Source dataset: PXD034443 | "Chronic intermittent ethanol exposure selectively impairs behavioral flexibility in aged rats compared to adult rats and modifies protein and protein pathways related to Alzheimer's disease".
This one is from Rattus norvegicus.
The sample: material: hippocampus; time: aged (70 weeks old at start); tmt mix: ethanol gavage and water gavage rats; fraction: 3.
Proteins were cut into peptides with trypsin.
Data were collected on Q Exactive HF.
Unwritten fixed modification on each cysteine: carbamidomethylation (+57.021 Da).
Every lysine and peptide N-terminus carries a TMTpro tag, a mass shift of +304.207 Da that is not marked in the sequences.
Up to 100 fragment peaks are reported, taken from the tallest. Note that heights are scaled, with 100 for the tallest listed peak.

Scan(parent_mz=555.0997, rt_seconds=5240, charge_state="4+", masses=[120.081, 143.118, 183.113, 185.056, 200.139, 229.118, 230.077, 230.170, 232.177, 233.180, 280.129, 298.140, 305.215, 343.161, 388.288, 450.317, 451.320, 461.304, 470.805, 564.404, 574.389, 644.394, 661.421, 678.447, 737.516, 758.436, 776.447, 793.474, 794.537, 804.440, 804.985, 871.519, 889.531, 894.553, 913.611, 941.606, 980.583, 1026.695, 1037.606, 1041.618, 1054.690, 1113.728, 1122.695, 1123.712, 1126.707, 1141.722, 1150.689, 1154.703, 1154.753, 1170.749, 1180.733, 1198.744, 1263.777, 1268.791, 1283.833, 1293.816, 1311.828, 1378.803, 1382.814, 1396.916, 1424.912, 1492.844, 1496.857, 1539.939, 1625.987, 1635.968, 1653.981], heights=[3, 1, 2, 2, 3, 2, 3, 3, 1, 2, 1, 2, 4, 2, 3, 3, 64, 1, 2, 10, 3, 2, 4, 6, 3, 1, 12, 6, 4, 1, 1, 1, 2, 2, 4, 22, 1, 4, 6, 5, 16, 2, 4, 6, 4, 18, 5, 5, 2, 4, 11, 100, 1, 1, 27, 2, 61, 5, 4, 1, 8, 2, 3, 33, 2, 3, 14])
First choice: KGFLSGLLDNIK (confidence 0.99)
Modifications: only the fixed ones
Calculated monoisotopic mass: 2216.3714 Da
Mass error: -0.8 ppm
Intensity explained: 84%
Cleavages seen: 11 of 11
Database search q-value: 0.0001
Observed mass: 2216.370 Da
Order taken from the database: none
Assigned peaks:
1198.744,b6+
451.320,y1+
1311.828,b7+
1539.939,b9+
1283.833,a7+
941.606,b3+
1141.722,b5+
1054.690,b4+
1653.981,b10+
776.447,y4-NH3+
1180.733,b6-H2O+
564.404,y2+
1424.912,b8+
793.474,y4+
1123.712,b5-H2O+
678.447,y3+
913.611,a3+
1026.695,a4+
794.537,b2+
1170.749,a6+
305.215,whole tag
661.421,y3-NH3+
230.077,DN internal
120.081,immonium F
1635.968,b10-H2O+
737.516,b1+
889.531,y5-NH3+
229.118,LD internal
343.161,LDN internal
1625.987,a10+
1113.728,a5+
1293.816,b7-H2O+
1396.916,a8+